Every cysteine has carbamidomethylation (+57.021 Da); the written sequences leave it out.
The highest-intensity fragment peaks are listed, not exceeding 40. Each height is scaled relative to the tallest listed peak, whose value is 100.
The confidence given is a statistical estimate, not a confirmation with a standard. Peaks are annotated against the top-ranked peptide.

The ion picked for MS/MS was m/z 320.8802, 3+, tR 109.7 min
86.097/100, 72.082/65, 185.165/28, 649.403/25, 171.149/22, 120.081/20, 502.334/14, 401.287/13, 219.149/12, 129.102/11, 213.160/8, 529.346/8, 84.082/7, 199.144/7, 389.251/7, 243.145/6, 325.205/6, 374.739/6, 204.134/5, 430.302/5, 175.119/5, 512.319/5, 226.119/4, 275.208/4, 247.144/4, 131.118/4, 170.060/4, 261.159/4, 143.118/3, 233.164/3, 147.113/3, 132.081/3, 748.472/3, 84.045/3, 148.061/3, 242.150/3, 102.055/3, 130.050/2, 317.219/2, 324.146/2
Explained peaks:
72.082 → imm(V)
84.082 → imm(K-NH3)
86.097 → imm(L/I)
120.081 → imm(F)
129.102 → y1-H2O
147.113 → y1
171.149 → a2
185.165 → int(VL-CO)
199.144 → b2
213.160 → int(VL)
243.145 → y2-H2O
261.159 → y2
325.205 → y5++
389.251 → y3
649.403 → y5
Shortlist:
1. VVLLFKNK (very likely)
PTMs: none; Chemical formula: C47H81N11O10; Calculated mass: 959.6168 Da; Precursor mass error: +2.1 ppm; Explained intensity: 72%; Bond coverage: 5 of 7; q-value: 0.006; Precursor neutral mass: 959.619 Da; Residues whose order the peaks leave open: L4-F5

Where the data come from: The protein sample was treated with trypsin for digestion. Mass spectrometer Q Exactive, fragmentation HCD.